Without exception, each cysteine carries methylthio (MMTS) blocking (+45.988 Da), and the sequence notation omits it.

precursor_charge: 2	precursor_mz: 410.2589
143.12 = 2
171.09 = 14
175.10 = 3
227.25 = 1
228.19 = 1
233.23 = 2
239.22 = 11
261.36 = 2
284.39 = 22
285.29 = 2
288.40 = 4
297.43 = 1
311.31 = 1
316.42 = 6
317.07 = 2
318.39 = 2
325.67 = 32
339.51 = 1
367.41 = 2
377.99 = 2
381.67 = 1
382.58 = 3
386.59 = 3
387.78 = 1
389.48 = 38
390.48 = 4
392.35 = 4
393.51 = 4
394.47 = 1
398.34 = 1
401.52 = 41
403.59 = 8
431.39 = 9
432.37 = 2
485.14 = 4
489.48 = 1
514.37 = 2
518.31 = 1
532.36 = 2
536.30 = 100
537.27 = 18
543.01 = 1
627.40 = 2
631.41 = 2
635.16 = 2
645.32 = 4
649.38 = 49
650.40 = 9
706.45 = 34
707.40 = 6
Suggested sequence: LGLFTLR
Assignment confidence: high
Formula: C39H66N10O9
Calculated mass: 818.5014 Da
Precursor error: +2.2 ppm
Share of listed intensity explained: 75%
Cleavages seen: 6 of 6
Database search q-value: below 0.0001
Ions assigned: b2 at 171.09 | y1 at 175.10 | b3 at 284.39 | y2 at 288.40 | y5^2+ at 325.67 | precursor-H2O^2+ at 401.52 | b4 at 431.39 | b4 isotope at 432.37 | b5-H2O at 514.37 | b5 at 532.36 | y4 at 536.30 | y4 isotope at 537.27 | y5-H2O at 631.41 | b6 at 645.32 | y5 at 649.38 | y5 isotope at 650.40 | y6 at 706.45 | y6 isotope at 707.40

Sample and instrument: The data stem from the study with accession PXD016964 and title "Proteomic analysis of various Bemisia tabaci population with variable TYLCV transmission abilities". The sample analysed here came from Bemisia tabaci. Cleaved with trypsin. Which instrument? LTQ Orbitrap Velos. MS2 resolution: low (0.5 m/z tolerance).